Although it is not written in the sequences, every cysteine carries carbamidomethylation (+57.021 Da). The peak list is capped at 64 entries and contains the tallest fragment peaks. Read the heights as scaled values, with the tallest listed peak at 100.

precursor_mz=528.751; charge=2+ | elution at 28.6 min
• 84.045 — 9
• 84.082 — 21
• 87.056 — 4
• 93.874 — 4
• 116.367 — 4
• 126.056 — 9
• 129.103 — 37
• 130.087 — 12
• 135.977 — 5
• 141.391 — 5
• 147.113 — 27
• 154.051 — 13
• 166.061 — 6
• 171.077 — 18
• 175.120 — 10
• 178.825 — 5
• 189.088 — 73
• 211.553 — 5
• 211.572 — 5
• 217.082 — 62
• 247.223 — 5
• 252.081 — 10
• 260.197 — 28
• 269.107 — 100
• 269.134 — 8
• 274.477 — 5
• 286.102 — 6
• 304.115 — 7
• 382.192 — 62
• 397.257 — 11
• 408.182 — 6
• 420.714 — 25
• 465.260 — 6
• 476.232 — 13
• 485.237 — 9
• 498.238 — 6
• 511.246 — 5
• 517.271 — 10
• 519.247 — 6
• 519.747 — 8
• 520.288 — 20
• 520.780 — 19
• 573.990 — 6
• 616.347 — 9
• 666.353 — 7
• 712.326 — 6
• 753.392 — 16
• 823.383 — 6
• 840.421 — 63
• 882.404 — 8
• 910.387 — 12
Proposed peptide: SESSSRFEK
Estimated confidence: very strong, 99%
Precursor neutral mass: 1055.487 Da
Stretches of unproven order: S5-E8
Assignments: 84.045 imm(E-H2O), 84.082 imm(K-NH3), 129.103 y1-H2O, 130.087 y1-NH3, 147.113 y1, 189.088 a2, 217.082 b2, 286.102 b3-H2O, 304.115 b3, 420.714 y7²⁺, 476.232 y8-H2O²⁺, 485.237 y8²⁺, 519.747 precursor-H2O²⁺, 666.353 y5, 753.392 y6, 840.421 y7, 910.387 b8

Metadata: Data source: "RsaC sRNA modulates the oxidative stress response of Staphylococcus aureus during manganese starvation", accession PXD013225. Origin (species): Staphylococcus aureus. Sample details: material: cytoplasmic proteins; method: label-free nanoLC-MS/MS. Protease for the digest: trypsin.